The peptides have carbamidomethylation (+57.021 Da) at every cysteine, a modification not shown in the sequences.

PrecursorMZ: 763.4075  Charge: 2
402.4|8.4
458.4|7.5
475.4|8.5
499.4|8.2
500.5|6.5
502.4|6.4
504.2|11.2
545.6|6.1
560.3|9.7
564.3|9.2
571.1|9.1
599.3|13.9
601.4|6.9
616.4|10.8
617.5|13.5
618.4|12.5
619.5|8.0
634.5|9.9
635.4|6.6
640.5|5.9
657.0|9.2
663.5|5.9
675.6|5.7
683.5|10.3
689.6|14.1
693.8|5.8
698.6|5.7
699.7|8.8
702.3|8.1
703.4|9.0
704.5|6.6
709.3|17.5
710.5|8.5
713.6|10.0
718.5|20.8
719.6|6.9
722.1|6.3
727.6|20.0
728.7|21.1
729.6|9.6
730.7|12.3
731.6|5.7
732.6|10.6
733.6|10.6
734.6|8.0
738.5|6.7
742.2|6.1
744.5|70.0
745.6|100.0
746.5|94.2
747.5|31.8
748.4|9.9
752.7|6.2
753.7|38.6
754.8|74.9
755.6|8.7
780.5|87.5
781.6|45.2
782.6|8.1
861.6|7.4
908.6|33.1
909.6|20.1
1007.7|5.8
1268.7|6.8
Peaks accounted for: 402.4 y4+; 499.4 y5+ +P; 683.5 y7+ +PS; 780.5 y8+ +P; 908.6 y10+ +GA; 1007.7 y11+ +V; 1268.7 y14+ +FGG; 699.7 y15++ +E; 618.4 b6+; 675.6 b7+ +G; 502.4 b5-NH3+; 601.4 b6-NH3+; 754.8 p-H2O++; 781.6 y8+ 13C; 909.6 y10+ 13C
Ranking:
1. KEFGGVGAPPSPGVAR - 99%
Chemical formula: C68H108N20O20
Precursor error: -2.9 ppm
Explained intensity: 31%
Cleavages seen: 9 of 15
Protein match: Synaptojanin-1 (Synj1, Q8CHC4)
Location: 1137-1152
Taxon: Mus musculus
Observed mass: 1524.800 Da
Stretches of unproven order: F3-G5, P10-S11, G13-R16

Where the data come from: The sample is from Mus musculus. Sample conditions: run type: fraction series; material: brain; extract: whole proteome, in-gel tryptic digest; fraction: 3. Peptides were produced with trypsin as the protease. The mass spectrometer used was LTQ Orbitrap, with CID as the fragmentation method. Fragment m/z values are accurate only to about 0.5.